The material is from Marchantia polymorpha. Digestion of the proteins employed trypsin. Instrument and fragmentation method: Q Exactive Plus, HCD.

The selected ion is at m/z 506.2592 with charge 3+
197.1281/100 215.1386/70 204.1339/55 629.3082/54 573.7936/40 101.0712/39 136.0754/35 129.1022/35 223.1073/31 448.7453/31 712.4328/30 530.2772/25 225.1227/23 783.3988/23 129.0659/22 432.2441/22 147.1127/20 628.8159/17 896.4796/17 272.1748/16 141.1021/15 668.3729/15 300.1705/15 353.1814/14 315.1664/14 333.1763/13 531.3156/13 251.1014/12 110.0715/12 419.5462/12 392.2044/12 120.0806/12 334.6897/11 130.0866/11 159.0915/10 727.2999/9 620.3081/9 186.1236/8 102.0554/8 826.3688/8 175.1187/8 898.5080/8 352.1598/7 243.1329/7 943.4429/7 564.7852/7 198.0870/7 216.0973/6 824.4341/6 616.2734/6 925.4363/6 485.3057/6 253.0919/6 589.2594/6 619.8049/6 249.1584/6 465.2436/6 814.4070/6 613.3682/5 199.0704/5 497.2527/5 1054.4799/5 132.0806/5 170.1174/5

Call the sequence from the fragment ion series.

Precursor at m/z 506.2592 and 3+, hence neutral mass 1515.756 Da.

y series, read from the C-terminus, beginning at water plus a proton (19.018):
y1 147.1127: +128.0949 = K
y2 204.1339: +57.0212 = G
y3 333.1763: +129.0424 = E
y4 432.2441: +99.0678 = V
y5 531.3156: +99.0715 = V
y6 668.3729: +137.0573 = H
y7 783.3988: +115.0259 = D
y8 896.4796: +113.0808 = L/I
Last y ion to whole peptide (MH+): 620.28 = an unread stretch

The steps fix [620.28 Da]LDHVVEGK, where a mass stands for residues that they leave open. Each L may be isoleucine.

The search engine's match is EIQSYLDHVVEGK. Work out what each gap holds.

620.28 Da is EIQSY, whose residues add up to 620.281.
Peptide mass: 1515.757 Da (calculated).

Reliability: 99%
Annotated peaks:
mz,ion
215.1386,a2
204.1339,y2
629.3082,y11-NH3^2+
573.7936,y10^2+
101.0712,Imm-Q
136.0754,Imm-Y
129.1022,y1-H2O
223.1073,int(SY-CO)
448.7453,y8^2+
530.2772,y9^2+
225.1227,b2-H2O
783.3988,y7
432.2441,y4
147.1127,y1
628.8159,y11-H2O^2+
896.4796,y8
668.3729,y6
353.1814,b3-H2O
315.1664,y3-H2O
333.1763,y3
531.3156,y5
251.1014,int(SY)
110.0715,Imm-H
392.2044,y7^2+
334.6897,y6^2+
130.0866,y1-NH3
186.1236,y2-H2O
102.0554,a1
352.1598,int(DHV)
243.1329,b2
564.7852,y10-H2O^2+
198.0870,int(QS-H2O)
216.0973,int(QS)
253.0919,int(DH)
465.2436,int(LDHV)